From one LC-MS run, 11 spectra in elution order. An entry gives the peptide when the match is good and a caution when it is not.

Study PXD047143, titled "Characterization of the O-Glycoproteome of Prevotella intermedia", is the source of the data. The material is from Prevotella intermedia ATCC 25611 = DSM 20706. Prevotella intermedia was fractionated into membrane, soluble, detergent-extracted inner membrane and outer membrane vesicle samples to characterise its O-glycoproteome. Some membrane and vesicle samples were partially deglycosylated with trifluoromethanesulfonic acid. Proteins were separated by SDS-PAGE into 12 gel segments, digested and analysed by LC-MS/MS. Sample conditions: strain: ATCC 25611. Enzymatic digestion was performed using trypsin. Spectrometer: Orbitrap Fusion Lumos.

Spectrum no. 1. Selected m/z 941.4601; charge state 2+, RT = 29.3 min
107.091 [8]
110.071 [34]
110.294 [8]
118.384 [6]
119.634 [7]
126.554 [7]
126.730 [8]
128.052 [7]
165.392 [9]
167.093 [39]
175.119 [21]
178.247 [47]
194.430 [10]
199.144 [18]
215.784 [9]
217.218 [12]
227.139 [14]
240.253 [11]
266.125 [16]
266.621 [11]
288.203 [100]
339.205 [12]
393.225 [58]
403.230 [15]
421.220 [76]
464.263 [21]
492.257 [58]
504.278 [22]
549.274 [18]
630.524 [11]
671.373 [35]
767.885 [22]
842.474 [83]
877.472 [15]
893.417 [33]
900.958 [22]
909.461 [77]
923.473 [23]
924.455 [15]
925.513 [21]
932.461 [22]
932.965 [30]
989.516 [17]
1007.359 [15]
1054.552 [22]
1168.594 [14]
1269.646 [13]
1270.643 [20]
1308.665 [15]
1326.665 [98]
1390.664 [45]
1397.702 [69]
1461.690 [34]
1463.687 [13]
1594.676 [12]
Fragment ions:
110.071 → Imm-H
175.119 → y1
199.144 → a2
227.139 → b2
266.125 → int. GHA
288.203 → y2
339.205 → int. PLQ
393.225 → a4
403.230 → y3
421.220 → b4
464.263 → a5
492.257 → b5
504.278 → y4
549.274 → b6
842.474 → y7
893.417 → b9
909.461 → parent-64^2
925.513 → y8-64
932.461 → parent-18^2
932.965 → parent-18^2 iso1
989.516 → y8
1054.552 → y9-64
1168.594 → y10-64
1269.646 → y11-64
1270.643 → y11-64 iso1
1326.665 → y12-64
1390.664 → y12
1397.702 → y13-64
1461.690 → y13
Proposed peptide: [Delta:H(2)C(2)]-VTGHAGTNEM[Oxidation]PLQTDLR 85%

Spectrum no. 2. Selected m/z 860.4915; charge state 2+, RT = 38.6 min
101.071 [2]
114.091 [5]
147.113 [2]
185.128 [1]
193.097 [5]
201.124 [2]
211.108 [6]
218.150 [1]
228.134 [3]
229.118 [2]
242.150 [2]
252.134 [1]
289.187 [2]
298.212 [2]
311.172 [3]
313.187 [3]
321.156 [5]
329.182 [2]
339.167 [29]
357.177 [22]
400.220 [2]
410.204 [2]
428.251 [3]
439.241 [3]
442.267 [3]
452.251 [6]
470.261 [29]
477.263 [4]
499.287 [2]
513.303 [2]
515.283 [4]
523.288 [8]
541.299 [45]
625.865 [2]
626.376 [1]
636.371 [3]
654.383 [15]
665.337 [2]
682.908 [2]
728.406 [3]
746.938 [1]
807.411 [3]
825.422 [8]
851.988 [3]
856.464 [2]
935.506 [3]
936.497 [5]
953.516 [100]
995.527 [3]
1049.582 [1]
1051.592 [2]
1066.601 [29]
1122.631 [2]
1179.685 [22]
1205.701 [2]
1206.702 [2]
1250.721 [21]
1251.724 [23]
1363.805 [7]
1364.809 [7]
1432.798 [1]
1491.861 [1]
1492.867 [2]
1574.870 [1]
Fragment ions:
101.071 → Imm-Q
114.091 → a1
147.113 → y1
185.128 → int. LA
201.124 → a2
211.108 → b2-18
218.150 → y2
229.118 → b2
242.150 → int. QL
289.187 → y3
298.212 → int. LAL
313.187 → int. QLA
329.182 → a3
339.167 → b3-18
357.177 → b3
400.220 → y4-18
439.241 → int. PQGR
442.267 → a4
452.251 → b4-18
470.261 → b4
477.263 → y9^2
513.303 → a5
515.283 → y5
523.288 → b5-18
541.299 → b5
625.865 → y12^2
636.371 → b6-18
654.383 → b6
665.337 → int. PQGRPE
728.406 → y7
856.464 → y8
935.506 → y9-18
936.497 → y9-17
953.516 → y9
1066.601 → y10
1179.685 → y11
1205.701 → b11
1206.702 → b11 iso1
1250.721 → y12
1251.724 → y12 iso1
1363.805 → y13
1364.809 → y13 iso1
1491.861 → y14
1492.867 → y14 iso1
Proposed peptide: [Acetyl]-VSQLALLPQGRPEAAK 90%

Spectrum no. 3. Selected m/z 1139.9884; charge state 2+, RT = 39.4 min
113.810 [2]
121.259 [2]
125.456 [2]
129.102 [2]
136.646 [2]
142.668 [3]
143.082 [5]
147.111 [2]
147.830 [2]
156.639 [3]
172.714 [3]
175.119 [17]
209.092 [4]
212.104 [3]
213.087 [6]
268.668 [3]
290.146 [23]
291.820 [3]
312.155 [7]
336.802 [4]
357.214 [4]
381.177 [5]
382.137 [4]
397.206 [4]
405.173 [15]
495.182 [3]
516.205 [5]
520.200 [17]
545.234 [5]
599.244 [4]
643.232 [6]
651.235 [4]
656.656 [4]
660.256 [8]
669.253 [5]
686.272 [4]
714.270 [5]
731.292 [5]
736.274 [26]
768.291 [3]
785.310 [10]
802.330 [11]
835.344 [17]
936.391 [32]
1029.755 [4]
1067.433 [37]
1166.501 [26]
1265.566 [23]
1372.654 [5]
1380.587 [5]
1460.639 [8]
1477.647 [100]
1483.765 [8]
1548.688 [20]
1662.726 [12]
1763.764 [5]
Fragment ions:
143.082 → b2
175.119 → y1
213.087 → int. PD
290.146 → y2
312.155 → int. PDV
405.173 → y3
516.205 → b6
520.200 → y4
599.244 → b7-18
714.270 → b8-17
731.292 → b8
736.274 → y6
785.310 → b9-17
802.330 → b9
835.344 → y7
936.391 → y8
1067.433 → y9
1166.501 → y10
1265.566 → y11
1380.587 → y12
1477.647 → y13
1548.688 → y14
1662.726 → y15
1763.764 → y16
Proposed peptide: AAN[Deamidated]SGNTNAPDVVMTVTDDDDR 60% or AANSGN[Deamidated]TNAPDVVMTVTDDDDR 35%

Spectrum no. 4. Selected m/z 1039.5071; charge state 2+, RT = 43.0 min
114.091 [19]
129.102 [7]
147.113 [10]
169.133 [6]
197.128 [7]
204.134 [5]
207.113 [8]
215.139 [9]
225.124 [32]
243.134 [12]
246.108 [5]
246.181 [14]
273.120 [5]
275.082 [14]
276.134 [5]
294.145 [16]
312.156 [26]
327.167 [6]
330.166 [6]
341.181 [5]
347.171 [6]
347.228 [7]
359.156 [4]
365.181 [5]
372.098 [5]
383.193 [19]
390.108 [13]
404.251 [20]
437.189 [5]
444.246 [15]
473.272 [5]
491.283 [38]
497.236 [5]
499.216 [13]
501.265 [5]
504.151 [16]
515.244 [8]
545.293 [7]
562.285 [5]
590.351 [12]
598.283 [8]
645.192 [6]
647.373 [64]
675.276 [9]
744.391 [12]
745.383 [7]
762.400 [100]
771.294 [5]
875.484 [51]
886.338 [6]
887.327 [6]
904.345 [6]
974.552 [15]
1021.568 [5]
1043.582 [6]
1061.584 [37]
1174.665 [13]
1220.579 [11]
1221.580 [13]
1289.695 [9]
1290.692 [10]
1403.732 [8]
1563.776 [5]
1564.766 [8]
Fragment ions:
114.091 → a1
129.102 → y1-18
147.113 → y1
215.139 → a2
225.124 → b2-18
243.134 → b2
246.108 → int. SGT
246.181 → y2
273.120 → int. SAN
275.082 → int. NC[Carbamidomethyl]
312.156 → b3-18
330.166 → b3
347.228 → y3
359.156 → int. DGVS
383.193 → b4-18
390.108 → int. C[Carbamidomethyl]ND
404.251 → y4
473.272 → y5-18
491.283 → y5
497.236 → b5-18
504.151 → int. NC[Carbamidomethyl]ND
515.244 → b5
590.351 → y6
647.373 → y7
675.276 → b6
744.391 → y8-18
762.400 → y8
875.484 → y9
886.338 → b8-18
887.327 → b8-17
904.345 → b8
974.552 → y10
1043.582 → y11-18
1061.584 → y11
1174.665 → y12
1289.695 → y13
1290.692 → y13 iso1
1403.732 → y14
1563.776 → y15
1564.766 → y15 iso1
Proposed peptide: [Acetyl]-VTSANC[Carbamidomethyl]NDLSVIDGVSGTVK 75%

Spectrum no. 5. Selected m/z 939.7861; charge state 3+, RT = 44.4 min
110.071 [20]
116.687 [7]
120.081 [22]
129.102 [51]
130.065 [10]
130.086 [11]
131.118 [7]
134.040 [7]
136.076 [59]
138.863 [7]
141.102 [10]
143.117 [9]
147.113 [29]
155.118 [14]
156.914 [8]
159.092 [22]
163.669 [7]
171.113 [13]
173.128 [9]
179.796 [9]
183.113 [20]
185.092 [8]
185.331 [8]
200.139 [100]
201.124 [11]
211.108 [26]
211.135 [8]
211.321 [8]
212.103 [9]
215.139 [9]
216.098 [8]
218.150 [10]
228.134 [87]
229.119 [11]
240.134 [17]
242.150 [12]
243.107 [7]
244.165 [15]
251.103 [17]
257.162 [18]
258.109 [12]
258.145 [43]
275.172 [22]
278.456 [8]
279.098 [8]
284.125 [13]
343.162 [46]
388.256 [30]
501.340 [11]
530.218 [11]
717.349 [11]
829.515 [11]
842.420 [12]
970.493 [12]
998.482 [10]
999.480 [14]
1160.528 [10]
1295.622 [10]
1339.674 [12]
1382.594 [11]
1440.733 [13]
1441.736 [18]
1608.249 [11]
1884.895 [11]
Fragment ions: no assignments
Proposed peptide: no confident match

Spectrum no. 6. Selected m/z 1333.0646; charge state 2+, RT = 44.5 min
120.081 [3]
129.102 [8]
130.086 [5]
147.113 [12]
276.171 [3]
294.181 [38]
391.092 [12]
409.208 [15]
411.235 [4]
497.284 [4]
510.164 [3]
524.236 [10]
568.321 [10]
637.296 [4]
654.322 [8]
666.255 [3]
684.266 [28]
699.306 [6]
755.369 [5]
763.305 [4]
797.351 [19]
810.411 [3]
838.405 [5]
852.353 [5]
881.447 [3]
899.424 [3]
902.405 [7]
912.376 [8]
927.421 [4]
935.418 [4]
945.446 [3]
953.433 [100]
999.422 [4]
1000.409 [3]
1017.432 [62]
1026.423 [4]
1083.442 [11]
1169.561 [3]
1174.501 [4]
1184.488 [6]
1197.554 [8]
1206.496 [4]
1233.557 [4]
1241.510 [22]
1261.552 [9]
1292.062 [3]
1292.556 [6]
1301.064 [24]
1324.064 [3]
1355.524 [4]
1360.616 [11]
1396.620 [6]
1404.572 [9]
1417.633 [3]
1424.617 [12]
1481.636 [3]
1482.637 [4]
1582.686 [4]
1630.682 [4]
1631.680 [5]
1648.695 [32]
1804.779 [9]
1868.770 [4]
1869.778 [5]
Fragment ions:
120.081 → Imm-F
129.102 → y1-18
130.086 → y1-17
147.113 → y1
276.171 → y2-18
294.181 → y2
391.092 → int. C[Carbamidomethyl]DD
409.208 → y3
411.235 → b3
524.236 → y4
637.296 → b5-17
654.322 → b5
666.255 → y5-18
684.266 → y5
755.369 → b6
797.351 → y6
838.405 → b7-64
902.405 → b7
912.376 → y7
953.433 → b8-64
999.422 → b8-18
1000.409 → b8-17
1017.432 → b8
1026.423 → y8
1083.442 → y9
1184.488 → y10
1197.554 → b10-64
1233.557 → a10
1241.510 → y11
1261.552 → b10
1301.064 → parent-64^2
1324.064 → parent-18^2
1360.616 → b11-64
1396.620 → a11
1404.572 → y12
1417.633 → b12-64
1424.617 → b11
1481.636 → b12
1482.637 → b12 iso1
1582.686 → b13
1630.682 → y14-18
1631.680 → y14-17
1648.695 → y14
1804.779 → b16-64
1868.770 → b16
1869.778 → b16 iso1
Proposed peptide: [Delta:H(2)C(2)]-IDRNETM[Oxidation]DPFYGTGNDIC[Carbamidomethyl]DDFK 90%

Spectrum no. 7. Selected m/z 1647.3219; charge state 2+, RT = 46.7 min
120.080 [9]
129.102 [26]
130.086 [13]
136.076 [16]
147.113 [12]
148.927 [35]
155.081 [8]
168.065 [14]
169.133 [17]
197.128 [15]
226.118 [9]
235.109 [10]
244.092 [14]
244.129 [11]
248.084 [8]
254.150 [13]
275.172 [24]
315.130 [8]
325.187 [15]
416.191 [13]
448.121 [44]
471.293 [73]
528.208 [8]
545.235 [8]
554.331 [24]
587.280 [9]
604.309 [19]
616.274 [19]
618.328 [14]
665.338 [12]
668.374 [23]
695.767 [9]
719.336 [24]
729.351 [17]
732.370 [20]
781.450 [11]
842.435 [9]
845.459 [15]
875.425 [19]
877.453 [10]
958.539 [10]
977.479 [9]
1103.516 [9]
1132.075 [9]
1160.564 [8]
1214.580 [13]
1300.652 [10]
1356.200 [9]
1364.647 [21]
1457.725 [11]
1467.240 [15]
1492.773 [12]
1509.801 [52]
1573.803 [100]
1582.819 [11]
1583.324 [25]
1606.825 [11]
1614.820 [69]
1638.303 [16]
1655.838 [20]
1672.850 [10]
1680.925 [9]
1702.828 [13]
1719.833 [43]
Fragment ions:
120.080 → Imm-F
129.102 → y1-18
130.086 → y1-17
147.113 → y1
254.150 → int. VPG
275.172 → y3
315.130 → int. NEA
325.187 → int. AVPG
416.191 → int. PGFN
471.293 → y5
545.235 → int. PGFNE
554.331 → y6-64
587.280 → b5-17
604.309 → b5
616.274 → int. PGFNEA
618.328 → y6
668.374 → y7-64
719.336 → b6
732.370 → y7
845.459 → y8
958.539 → y9
1103.516 → b10-18
1509.801 → y15-64
1573.803 → y15
1655.838 → y16-17
Proposed peptide: VFDKNDGITMQIGQ[Deamidated]AVPGFNEALLNM[Oxidation]PVGAK at M+2 45% or VFDKNDGITMQ[Deamidated]IGQAVPGFNEALLNM[Oxidation]PVGAK at M+2 40% or VFDKNDGITMQIGQAVPGFNEALLNM[Oxidation]PVGAK at M+3 5%

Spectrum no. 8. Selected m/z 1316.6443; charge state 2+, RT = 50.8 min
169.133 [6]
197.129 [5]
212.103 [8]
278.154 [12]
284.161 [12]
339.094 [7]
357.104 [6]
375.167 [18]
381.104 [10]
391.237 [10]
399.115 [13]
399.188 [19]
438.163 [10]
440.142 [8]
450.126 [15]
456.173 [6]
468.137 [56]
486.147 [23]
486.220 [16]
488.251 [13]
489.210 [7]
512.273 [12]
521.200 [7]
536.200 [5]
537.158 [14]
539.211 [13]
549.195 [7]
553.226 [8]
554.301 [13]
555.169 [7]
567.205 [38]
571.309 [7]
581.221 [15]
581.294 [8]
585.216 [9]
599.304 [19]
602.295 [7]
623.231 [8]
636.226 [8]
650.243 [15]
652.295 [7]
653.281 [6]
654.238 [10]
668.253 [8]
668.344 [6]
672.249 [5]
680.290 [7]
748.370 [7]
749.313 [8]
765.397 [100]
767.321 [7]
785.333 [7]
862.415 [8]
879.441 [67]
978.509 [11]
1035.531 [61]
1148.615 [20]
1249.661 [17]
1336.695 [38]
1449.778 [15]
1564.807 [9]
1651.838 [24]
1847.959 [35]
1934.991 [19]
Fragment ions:
169.133 → int. PV-28
197.129 → int. PV
212.103 → int. NP
278.154 → y2
284.161 → int. VSP
357.104 → int. N[Ammonia-loss]DGS
375.167 → int. PNY
391.237 → y3
399.115 → int. EN[Ammonia-loss]DG
399.188 → int. PVSD
488.251 → int. PNYL
489.210 → int. NPNY
512.273 → int. PVSDI
554.301 → y4
581.221 → b6-18
599.304 → int. PVSDIS
668.344 → y5
680.290 → b7-18
748.370 → y6-17
765.397 → y6
767.321 → b8-18
785.333 → b8
862.415 → y7-17
879.441 → y7
978.509 → y8
1035.531 → y9
1148.615 → y10
1249.661 → y11
1336.695 → y12
1449.778 → y13
1564.807 → y14
1651.838 → y15
1847.959 → y17
1934.991 → y18
Proposed peptide: IEN[Ammonia-loss]DGSVSPVSDISTLGVNPNYLMK 70%

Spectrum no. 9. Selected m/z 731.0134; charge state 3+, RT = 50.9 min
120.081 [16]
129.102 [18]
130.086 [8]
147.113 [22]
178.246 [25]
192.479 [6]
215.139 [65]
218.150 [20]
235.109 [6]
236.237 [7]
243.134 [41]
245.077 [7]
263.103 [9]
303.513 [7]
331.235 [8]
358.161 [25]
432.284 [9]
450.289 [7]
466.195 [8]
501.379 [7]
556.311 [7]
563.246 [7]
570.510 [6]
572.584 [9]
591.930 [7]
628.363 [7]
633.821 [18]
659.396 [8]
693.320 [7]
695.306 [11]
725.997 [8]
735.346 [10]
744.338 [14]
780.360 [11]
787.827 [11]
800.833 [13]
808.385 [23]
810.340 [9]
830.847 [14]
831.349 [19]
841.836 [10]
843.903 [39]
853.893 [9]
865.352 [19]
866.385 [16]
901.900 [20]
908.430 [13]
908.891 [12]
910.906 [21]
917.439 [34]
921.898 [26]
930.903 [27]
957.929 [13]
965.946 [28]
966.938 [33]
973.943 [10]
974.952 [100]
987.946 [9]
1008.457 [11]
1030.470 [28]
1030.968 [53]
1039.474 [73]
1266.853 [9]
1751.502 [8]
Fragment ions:
120.081 → Imm-F
129.102 → y1-18
130.086 → y1-17
147.113 → y1
215.139 → a2
218.150 → y2
235.109 → int. FS
243.134 → b2
245.077 → int. ED
263.103 → int. DF
331.235 → y3
358.161 → b3
432.284 → y4
628.363 → y6-17
633.821 → y11^2
693.320 → y18^3
808.385 → y14^2
843.903 → y15^2
917.439 → y16^2
965.946 → y17-18^2
974.952 → y17^2
1030.470 → y18-18^2
1030.968 → y18-17^2
1039.474 → y18^2
Proposed peptide: IEDFAFSDVQNLENVTIAK with a calcium ion in place of two protons (+37.947 Da); the site is not settled 90%

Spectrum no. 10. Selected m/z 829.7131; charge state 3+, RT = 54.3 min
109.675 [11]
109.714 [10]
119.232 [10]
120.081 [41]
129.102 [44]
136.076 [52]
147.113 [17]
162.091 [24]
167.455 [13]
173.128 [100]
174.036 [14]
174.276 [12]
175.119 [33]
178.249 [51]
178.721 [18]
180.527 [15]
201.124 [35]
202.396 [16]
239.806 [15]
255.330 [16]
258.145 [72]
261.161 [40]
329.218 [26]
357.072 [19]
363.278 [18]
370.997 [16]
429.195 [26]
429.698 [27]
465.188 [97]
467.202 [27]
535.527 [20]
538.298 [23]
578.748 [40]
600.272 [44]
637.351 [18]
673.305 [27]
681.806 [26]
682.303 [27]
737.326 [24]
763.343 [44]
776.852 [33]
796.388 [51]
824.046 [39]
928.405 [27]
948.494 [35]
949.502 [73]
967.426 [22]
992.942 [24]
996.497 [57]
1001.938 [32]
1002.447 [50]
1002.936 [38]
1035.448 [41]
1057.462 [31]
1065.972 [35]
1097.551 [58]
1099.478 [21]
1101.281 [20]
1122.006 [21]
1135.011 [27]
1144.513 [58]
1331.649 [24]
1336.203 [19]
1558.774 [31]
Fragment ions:
120.081 → Imm-F
136.076 → Imm-Y
173.128 → a2
175.119 → y1
201.124 → b2
258.145 → b3
538.298 → y4
796.388 → y6
824.046 → parent-17^3
928.405 → y16^2
992.942 → y17-18^2
996.497 → y8
1001.938 → y17^2
1002.447 → y17^2 iso1
1057.462 → y18-17^2
1065.972 → y18^2
1097.551 → y9
1135.011 → y20-18^2
1331.649 → y11
1558.774 → y13
Proposed peptide: SLGVQFGSDLNAYTSIEETVYR and a calcium ion in place of two protons (+37.947 Da), position not fixed by the fragments 90%

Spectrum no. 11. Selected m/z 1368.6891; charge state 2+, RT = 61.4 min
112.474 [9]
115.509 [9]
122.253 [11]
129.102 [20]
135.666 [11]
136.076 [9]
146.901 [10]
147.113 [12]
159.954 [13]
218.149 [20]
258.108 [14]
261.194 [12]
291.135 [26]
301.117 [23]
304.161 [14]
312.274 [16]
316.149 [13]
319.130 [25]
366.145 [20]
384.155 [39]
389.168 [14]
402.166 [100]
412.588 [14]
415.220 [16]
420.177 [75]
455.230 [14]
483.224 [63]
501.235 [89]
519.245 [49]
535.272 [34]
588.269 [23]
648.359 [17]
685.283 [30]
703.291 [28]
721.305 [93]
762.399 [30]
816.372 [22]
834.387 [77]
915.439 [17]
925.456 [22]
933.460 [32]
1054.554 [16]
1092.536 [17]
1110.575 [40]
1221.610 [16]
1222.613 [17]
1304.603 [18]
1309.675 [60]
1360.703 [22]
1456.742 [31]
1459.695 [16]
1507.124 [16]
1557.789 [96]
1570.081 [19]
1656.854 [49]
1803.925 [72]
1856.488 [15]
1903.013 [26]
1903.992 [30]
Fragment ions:
129.102 → y1-18
136.076 → Imm-Y
147.113 → y1
218.149 → y2
291.135 → a2
301.117 → b2-18
316.149 → int. SDL
319.130 → b2
389.168 → int. TSEA
402.166 → b3-18
415.220 → int. VSDL
420.177 → b3
501.235 → b4-18
519.245 → b4
535.272 → y5
588.269 → b5-18
648.359 → y6
703.291 → b6-18
721.305 → b6
762.399 → y7
816.372 → b7-18
834.387 → b7
915.439 → b8-18
925.456 → y8
933.460 → b8
1110.575 → y10
1221.610 → y11-17
1222.613 → y11-17 iso1
1309.675 → y12
1456.742 → y13
1557.789 → y14
1656.854 → y15
1803.925 → y16
1903.013 → y17
Proposed peptide: [Acetyl]-EFTVSDLVFVTFAQGKYNLTSEAK 90%